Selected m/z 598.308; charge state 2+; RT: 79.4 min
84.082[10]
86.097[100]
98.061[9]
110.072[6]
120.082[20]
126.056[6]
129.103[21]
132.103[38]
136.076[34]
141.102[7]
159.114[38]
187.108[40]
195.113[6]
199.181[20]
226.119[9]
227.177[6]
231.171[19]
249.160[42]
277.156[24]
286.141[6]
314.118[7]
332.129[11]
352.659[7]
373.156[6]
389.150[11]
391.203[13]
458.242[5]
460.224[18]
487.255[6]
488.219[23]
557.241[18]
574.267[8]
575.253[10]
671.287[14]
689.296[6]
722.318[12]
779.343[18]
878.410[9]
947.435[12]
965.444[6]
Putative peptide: IYNPSM(+15.99)GVSVL - secure, 99%
Mods: oxidation on M6 | Molecular formula: C53H86N12O17S | Monoisotopic mass: 1194.5955 Da | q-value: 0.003 | Species: Homo sapiens | Observed mass: 1194.601 Da
Assigned peaks: 86.097 [Imm-L/I]; 249.160 [a2+]; 187.108 [internal-VS]; 132.103 [y1+]; 159.114 [internal-VS-CO]; 136.076 [Imm-Y]; 277.156 [b2+]; 488.219 [internal-PSM(+15.99)GV]; 231.171 [y2+]; 779.343 [b7+]; 391.203 [b3+]; 947.435 [b9-H2O+]; 722.318 [b6+]; 332.129 [internal-PSM(+15.99)]; 389.150 [internal-PSM(+15.99)G]; 575.253 [internal-PSM(+15.99)GVS]; 878.410 [b8+]; 314.118 [internal-PSM(+15.99)-H2O]; 965.444 [b9+]

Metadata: The sample was sourced from Homo sapiens. Conditions of this sample: extract: MHC class I immunoprecipitated peptides. Enzyme: none (no digestion step). The mass spectrometer was orbitrap.